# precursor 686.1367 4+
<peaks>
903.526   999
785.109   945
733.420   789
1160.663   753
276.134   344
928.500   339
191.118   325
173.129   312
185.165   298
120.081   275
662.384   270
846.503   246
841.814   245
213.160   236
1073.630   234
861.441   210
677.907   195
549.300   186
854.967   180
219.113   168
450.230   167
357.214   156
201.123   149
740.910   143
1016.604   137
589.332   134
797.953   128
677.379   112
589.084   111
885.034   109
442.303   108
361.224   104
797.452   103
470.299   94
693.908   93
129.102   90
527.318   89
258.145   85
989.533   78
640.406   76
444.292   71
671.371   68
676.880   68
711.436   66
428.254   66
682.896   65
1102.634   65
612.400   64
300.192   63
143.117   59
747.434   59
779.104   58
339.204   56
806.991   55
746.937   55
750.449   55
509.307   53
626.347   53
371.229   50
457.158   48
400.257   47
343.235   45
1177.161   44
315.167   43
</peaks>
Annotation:
120.081 imm. F
191.118 a2
219.113 b2
276.134 b3
315.167 internal-EKG
444.292 y4
457.158 internal-PDDE
693.908 y14++
750.449 y15++
785.109 y23+++
806.991 y16++
841.814 y25+++
861.441 y9
885.034 y18++
989.533 y10
1102.634 y11
1177.161 y23++
Rank 1: AFGLPDDEKGVLIGKVLKGSSADGVLR
Confidence: 90%
Formula: C122H205N33O38 | Intensity explained: 28% | From protein: 2-alkenal reductase (Amuc_0669, B2UPX1) | Neutral mass: 2740.518 Da | Residues whose order the peaks leave open: A1-F2, P5-K9, G10-V11, G14-V16, G19-D23, G24-R27
Likely interfering peptide: VLSGLGIAIVSTSR, charge 2, m/z 686.91; its peaks: b2 213.160, b3 300.192, b4 357.214, y4 450.230, b5 470.299, b6 527.318, y5 549.300, b7 640.406, y6 662.384, b8 711.436, y7 733.420, y8 846.503, y9 903.526, y10 1016.604, y11 1073.630, y12 1160.663

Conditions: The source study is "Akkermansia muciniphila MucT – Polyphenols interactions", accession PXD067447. This sample is of Akkermansia muciniphila ATCC BAA-835 origin. Recorded for this sample: strain: MucT (ATCC BAA-835); material: cells; medium: basal medium; treatment: vehicle control; time: 12 h. The sample was digested using trypsin. The mass spectrometer used was Orbitrap Exploris 480, with HCD as the fragmentation method.